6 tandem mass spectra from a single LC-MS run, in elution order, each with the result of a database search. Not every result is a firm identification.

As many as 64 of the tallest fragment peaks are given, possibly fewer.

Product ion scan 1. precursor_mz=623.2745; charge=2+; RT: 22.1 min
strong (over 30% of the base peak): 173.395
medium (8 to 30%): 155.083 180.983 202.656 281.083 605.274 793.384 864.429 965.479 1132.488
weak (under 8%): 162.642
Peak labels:
281.083: y2+ +M(ox)D
793.384: b8+
864.429: b9+ +A
965.479: b10+ +T
Match: IGEVHEGAATM(ox)D
Match probability: 80%
Alternative assignments: nothing close
Neutral mass: 1244.534 Da

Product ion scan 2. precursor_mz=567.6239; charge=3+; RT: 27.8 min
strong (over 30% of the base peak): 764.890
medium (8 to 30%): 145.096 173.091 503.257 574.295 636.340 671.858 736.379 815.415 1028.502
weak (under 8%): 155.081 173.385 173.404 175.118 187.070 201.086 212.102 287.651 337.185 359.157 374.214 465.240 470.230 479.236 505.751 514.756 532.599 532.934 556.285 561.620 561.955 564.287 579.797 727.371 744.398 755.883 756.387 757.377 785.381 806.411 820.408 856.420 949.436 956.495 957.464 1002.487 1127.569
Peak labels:
175.118: y1+ +R
374.214: y3+ +AQ
503.257: y4+ +E
574.295: y5+ +A
287.651: y5++
337.185: y6++ +V
744.398: y7+ +A
1002.487: y9+ +Q(deam)E
579.797: y10++ +R
636.340: y11++ +L
671.858: y12++ +A
736.379: y13++ +E
764.890: y14++ +G
815.415: y15++ +T
173.091: b2+ +AT
359.157: b4+ +GE
957.464: b9+
479.236: b9++
1028.502: b10+ +A
514.756: b10++
1127.569: b11+ +V
564.287: b11++
556.285: y5-H2O+
727.371: y7-NH3+
856.420: y8-NH3+
755.883: y14-H2O++
806.411: y15-H2O++
155.081: b2-H2O+
212.102: b3-H2O+
470.230: b9-H2O++
505.751: b10-H2O++
145.096: a2+
561.620: precursor-H2O+++
187.070: int GE
201.086: int EA
561.955: precursor-H2O+++ iso1
756.387: y14-H2O++ iso1
Match: ATGEALRQ(deam)EAVAEAQR
Match probability: 95%
Alternative assignments: nothing close
Protein's organism: Ferrimicrobium acidiphilum | Neutral mass: 1699.850 Da | Residues whose order the peaks leave open: Q8-E9, A14-Q15

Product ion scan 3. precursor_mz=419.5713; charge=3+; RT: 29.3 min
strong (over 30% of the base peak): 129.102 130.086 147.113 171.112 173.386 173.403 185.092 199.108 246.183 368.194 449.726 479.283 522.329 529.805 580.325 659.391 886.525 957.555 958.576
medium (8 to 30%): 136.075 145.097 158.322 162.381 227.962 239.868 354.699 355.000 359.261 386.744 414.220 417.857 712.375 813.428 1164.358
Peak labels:
147.113: y1+ +K
246.183: y2+ +V
359.261: y3+ +L
522.329: y4+ +Y
659.391: y5+ +H
386.744: y6++ +I
886.525: y7+ +N
957.555: y8+ +A
479.283: y8++
529.805: y9++ +T
580.325: y10++ +T
199.108: b2+ +PT
368.194: b7++
449.726: b8++ +Y
129.102: y1-H2O+
130.086: y1-NH3+
171.112: a2+
136.075: immonium Y
Match: PTTANIHYLVK
Match probability: 99%
Alternative assignments: nothing close
Protein's organism: Ferrimicrobium acidiphilum | Neutral mass: 1255.692 Da | Cleavage: one end was not made by the enzyme | Residues whose order the peaks leave open: none

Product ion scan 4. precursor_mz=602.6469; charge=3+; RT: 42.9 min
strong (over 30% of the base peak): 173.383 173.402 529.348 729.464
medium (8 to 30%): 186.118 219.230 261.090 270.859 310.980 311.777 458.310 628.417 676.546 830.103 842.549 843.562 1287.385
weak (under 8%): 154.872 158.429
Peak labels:
458.310: y4+
529.348: y5+ +A
628.417: y6+ +V
729.464: y7+ +T
842.549: y8+ +L
261.090: b2+ +ME
Match: MESTMQQGALTVAGILR
Match probability: 90%
Alternative assignments: nothing close
Protein's organism: Ferrimicrobium acidiphilum | Neutral mass: 1804.919 Da | Cleavage: one end was not made by the enzyme | Residues whose order the peaks leave open: M1-E2, S3-A9, G14-R17

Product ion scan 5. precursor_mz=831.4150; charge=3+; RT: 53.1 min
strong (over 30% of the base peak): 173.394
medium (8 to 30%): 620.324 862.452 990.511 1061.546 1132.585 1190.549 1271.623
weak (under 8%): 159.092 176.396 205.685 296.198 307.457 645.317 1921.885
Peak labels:
620.324: y6+
862.452: y8+ +EI
990.511: y9+ +Q
1061.546: y10+ +A
1132.585: y11+ +A
1190.549: b10+
296.198: b3-H2O+
159.092: immonium W
Match: ITVPNNYSDWVAAAQEISSELGK
Match probability: 90%
Alternative assignments: nothing close
Protein's organism: Ferrimicrobium acidiphilum | Neutral mass: 2491.223 Da | Cleavage: one end was not made by the enzyme | Residues whose order the peaks leave open: I1-W10, V11-A12, E16-I17, S18-K23

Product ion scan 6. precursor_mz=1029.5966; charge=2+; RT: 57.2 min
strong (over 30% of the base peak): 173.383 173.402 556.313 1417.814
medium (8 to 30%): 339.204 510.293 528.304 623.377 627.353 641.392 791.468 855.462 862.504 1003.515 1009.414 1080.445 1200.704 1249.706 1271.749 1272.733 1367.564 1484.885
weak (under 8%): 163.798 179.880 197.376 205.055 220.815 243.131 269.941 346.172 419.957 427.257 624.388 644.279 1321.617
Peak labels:
346.172: y3+ +QAQ
556.313: y5+ +PL
627.353: y6+ +A
855.462: y8+ +LD
1249.706: y12+
1417.814: y14+ +PA
427.257: b4+
528.304: b5+ +T
641.392: b6+ +I
510.293: b5-H2O+
623.377: b6-H2O+
791.468: b8-H2O+
1484.885: b15-H2O+
339.204: int PLQ
Match: AIIETIPAPLAILDAPLQAQ
Match probability: 90%
Alternative assignments: nothing close
Protein's organism: Ferrimicrobium acidiphilum | Neutral mass: 2057.179 Da | Cleavage: one end was not made by the enzyme | Residues whose order the peaks leave open: A1-E4, P7-A8, P9-I12, L13-D14, P16-L17, Q18-Q20

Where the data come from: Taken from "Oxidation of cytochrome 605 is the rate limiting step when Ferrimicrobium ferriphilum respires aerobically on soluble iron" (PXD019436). The sample originates from Ferrimicrobium acidiphilum DSM 19497. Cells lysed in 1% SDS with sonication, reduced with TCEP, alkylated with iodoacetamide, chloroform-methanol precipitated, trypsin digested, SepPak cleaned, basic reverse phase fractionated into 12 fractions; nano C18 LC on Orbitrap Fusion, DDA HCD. Conditions of this sample: run type: fraction series; strain: DSM 19497; material: cells; fraction: basic reverse phase fraction 02. Digest: trypsin. The mass spectrometer used was Orbitrap Fusion, with HCD as the fragmentation method.